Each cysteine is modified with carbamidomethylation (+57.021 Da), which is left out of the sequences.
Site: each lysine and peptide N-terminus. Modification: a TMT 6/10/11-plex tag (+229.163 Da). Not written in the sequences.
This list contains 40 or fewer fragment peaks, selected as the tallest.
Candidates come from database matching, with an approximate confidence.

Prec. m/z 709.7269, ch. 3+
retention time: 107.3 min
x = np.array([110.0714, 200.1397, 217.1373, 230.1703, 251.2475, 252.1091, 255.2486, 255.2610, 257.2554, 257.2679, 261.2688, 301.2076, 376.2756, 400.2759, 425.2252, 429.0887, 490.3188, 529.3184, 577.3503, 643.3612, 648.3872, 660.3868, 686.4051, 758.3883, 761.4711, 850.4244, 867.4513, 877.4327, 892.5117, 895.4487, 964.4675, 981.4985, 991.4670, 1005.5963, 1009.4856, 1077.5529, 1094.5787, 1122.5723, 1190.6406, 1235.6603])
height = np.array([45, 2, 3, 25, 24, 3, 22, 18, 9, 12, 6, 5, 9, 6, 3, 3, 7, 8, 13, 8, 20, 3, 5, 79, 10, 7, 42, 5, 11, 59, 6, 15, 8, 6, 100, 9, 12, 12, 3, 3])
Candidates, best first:
1. AVENDHNILMIASNK (prob. 99%)
Formula: C86[13C]8H157N23[15N]2O28S; Calculated monoisotopic mass: 2126.1560 Da; Error: +1.4 ppm; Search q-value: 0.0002; From protein: Cytochrome P450 family 8 subfamily B member 1, tandem duplicate 2 (A0A3Q2ECB1); Position in protein: 124-138; Stretches of unproven order: none
Fragment assignments:
110.0714 → imm. H
230.1703 → tag ion
252.1091 → int(HN)
301.2076 → b1
376.2756 → y1
400.2759 → b2
490.3188 → y2
529.3184 → b3
577.3503 → y3
643.3612 → b4
648.3872 → y4
758.3883 → b5
761.4711 → y5
867.4513 → b14-H2O++
877.4327 → b6-H2O
892.5117 → y6
895.4487 → b6
981.4985 → a7
1005.5963 → y7
1009.4856 → b7
1094.5787 → a8
1122.5723 → b8
1235.6603 → b9

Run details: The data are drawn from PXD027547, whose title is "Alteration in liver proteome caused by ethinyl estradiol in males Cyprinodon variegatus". Organism(s): Cyprinodon variegatus. Experimental condition: run type: fraction series; material: liver; sex: male; TMT mix: 5 ethinyl estradiol 100 ng/L pools and 5 solvent control (DMSO) pools; time: 7 days exposure. The digesting enzyme was trypsin. Instrument: LTQ Orbitrap Elite.